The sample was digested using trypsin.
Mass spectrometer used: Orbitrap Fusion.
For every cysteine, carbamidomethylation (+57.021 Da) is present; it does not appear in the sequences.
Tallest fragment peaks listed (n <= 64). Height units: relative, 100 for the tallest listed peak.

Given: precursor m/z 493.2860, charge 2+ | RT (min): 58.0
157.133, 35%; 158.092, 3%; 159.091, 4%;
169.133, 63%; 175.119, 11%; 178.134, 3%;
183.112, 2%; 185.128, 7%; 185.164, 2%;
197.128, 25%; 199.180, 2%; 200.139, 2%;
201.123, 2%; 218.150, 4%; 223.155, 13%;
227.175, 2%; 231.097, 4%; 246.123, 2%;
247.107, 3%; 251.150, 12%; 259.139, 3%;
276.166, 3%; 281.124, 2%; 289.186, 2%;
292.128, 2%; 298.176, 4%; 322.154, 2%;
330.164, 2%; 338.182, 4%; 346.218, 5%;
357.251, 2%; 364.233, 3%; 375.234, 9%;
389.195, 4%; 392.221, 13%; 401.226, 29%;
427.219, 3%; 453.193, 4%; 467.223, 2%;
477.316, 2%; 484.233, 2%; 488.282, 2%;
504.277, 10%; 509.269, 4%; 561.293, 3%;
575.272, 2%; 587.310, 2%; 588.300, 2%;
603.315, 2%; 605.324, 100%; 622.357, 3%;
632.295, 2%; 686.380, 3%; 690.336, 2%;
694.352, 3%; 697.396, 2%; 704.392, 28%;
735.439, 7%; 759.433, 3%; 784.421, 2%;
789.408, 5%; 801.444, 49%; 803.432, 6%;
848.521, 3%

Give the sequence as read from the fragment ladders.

A neutral mass of 984.557 Da follows from the precursor at m/z 493.2860 with charge 2+.

We read the y series from the C-terminus, starting from water plus a proton (19.018):
y1 175.119: +156.101 = R
y2 276.166: +101.047 = T
y3 375.234: +99.068 = V
y4 504.277: +129.043 = E
y5 605.324: +101.047 = T
y6 704.392: +99.068 = V
y7 801.444: +97.052 = P
Remainder from the last y ion to MH+: 184.12 = a gap consistent with A + L/I

Combined: {184.12}PVTEVTR. These steps give only the mass of each gap.

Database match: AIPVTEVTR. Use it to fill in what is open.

184.12 = AI (calculated 184.121)
Peptide mass: 984.560 Da (calculated).

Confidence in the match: 99%
Fragment ions:
y1	175.119
y2	276.166
y3	375.234
y4	504.277
y5	605.324
y6	704.392
y7	801.444
y7²⁺	401.226
b2	185.128
y1-NH3	158.092
y2-NH3	259.139
y5-H2O	587.310
y5-NH3	588.300
y6-H2O	686.380
y7-NH3	784.421
y7-H2O²⁺	392.221
a2	157.133
int PV-CO	169.133
int VT-H2O	183.112
int PV	197.128
int VT	201.123
int TE	231.097
int PVT	298.176
int VTE	330.164
int PVTE	427.219
Probably mixed in: HLIIYGAAK (2+, m/z 493.29): y2 218.150, b2 251.150, y3 289.186, b3 364.233, b4 477.316, y5 509.269, y6 622.357, y7 735.439, y8 848.521